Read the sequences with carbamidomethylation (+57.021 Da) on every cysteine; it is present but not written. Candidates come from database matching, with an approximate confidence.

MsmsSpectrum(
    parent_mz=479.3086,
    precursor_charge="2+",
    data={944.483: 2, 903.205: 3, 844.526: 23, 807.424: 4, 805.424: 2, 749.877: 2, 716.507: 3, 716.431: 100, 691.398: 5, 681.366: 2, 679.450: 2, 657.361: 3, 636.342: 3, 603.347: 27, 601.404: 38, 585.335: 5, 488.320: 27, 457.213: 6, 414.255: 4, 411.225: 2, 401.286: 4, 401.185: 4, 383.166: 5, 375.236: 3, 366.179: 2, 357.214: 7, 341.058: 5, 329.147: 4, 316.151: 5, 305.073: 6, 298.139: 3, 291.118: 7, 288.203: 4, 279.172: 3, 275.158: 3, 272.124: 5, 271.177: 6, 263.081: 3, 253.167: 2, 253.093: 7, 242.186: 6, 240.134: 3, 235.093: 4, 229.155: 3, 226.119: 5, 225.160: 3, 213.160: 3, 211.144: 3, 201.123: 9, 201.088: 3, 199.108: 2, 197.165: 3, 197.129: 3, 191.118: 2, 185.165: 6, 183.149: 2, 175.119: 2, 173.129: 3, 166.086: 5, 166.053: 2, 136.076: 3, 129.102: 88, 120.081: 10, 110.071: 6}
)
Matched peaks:
y(2)	288.203
y(3)	401.286
y(4)	488.320
y(5)	601.404
y(6)	716.431
y(7)	844.526
b(2)	242.186
b(3)	357.214
b(5) 2+	279.172
y(2)-NH3	271.177
y(7)-NH3 2+	414.255
b(2)-NH3	225.160
int. IS-CO	173.129
int. IS	201.123
int. DIS-H2O	298.139
int. DIS	316.151
Suggested sequence: LKDISIRL, 0.95
Calculated mass: 956.6019 Da | Error: +0.8 ppm | Share of listed intensity explained: 46% | Bond coverage: 6 of 7 | Taxon: Caenorhabditis elegans | Measured neutral mass: 956.603 Da | Termini: one end was not made by the enzyme

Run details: Sample species: Caenorhabditis elegans. Experimental condition: strain: syp-4::ha(ie29); gfp::cosa-1(meIs8); genotype: HA-tagged SYP-4, GFP-tagged COSA-1; material: meiotic nuclei from germline; time: young adult (48 hours after L1); medium: peptone-enriched nematode growth medium with E. coli OP50; treatment: bait: anti-HA antibody (SYP-4::HA); extract: anti-HA immunoprecipitation, in-gel digestion. Peptides were generated by digestion with chymotrypsin.